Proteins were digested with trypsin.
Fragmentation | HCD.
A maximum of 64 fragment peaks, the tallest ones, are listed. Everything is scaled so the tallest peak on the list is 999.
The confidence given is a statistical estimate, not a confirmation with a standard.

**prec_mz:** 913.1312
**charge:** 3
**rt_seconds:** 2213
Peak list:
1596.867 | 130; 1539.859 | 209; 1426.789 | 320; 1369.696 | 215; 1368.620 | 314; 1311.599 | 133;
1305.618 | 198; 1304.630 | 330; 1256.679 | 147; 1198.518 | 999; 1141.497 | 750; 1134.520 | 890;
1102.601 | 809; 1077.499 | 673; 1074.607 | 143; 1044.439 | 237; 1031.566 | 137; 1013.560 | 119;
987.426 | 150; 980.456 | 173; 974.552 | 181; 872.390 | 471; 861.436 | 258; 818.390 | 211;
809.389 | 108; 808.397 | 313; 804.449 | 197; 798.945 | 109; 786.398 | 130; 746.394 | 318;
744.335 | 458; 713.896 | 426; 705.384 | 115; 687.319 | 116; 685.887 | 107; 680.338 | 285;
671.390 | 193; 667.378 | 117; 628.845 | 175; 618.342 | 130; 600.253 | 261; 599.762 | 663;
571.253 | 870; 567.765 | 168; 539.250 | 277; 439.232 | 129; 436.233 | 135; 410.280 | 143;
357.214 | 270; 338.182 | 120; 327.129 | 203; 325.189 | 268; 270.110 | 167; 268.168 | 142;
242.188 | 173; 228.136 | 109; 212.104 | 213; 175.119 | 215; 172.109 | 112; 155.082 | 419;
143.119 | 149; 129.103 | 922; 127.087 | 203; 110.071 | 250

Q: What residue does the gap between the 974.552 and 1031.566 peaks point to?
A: Between the peaks lies a gap of 57.014, matching glycine (G), for which the residue mass is 57.021.

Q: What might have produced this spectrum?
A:
1. LKDPNVHGIGAPGIGIGPGDQGTM(ox)TYR - 99%

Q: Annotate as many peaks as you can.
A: y(1) +R (175.119) | y(2) +Y (338.182) | y(3) +T (439.232) | y(5) +TM(ox) (687.319) | y(6) +G (744.335) | y(7) +Q (872.390) | y(8) +D (987.426) | y(9) +G (1044.439) | y(10) +P (1141.497) | y(10)²⁺ (571.253) | y(11) +G (1198.518) | y(11)²⁺ (599.762) | y(12) +I (1311.599) | y(13) +G (1368.620) | y(16)²⁺ +PGI (818.390) | b(2) +LK (242.188) | b(3) +D (357.214) | b(6) +PNV (667.378) | b(7) +H (804.449) | b(9) +GI (974.552) | b(10) +G (1031.566) | b(11) +A (1102.601) | b(13) +PG (1256.679) | b(13)²⁺ (628.845) | b(15) +IG (1426.789) | b(15)²⁺ (713.896) | b(16) +I (1539.859) | b(17) +G (1596.867) | b(17)²⁺ (798.945) | y(6)-CH4SO (680.338) | y(7)-CH4SO (808.397) | y(10)-CH4SO (1077.499) | y(10)-CH4SO²⁺ (539.250) | y(11)-CH4SO (1134.520) | y(11)-CH4SO²⁺ (567.765) | y(13)-CH4SO (1304.630) | y(16)-CH4SO²⁺ (786.398) | y(16)-H2O²⁺ (809.389) | b(6)-H2O²⁺ (325.189) | b(10)-H2O (1013.560) | b(15)-NH3²⁺ (705.384) | a(11) (1074.607) | internal-PG-CO (127.087) | internal-PG (155.082) | internal-PN (212.104) | internal-GIG (228.136) | internal-PGI (268.168) | internal-PGD (270.110) | internal-DPN (327.129) | internal-PNVHGI (618.342) | imm(H) (110.071)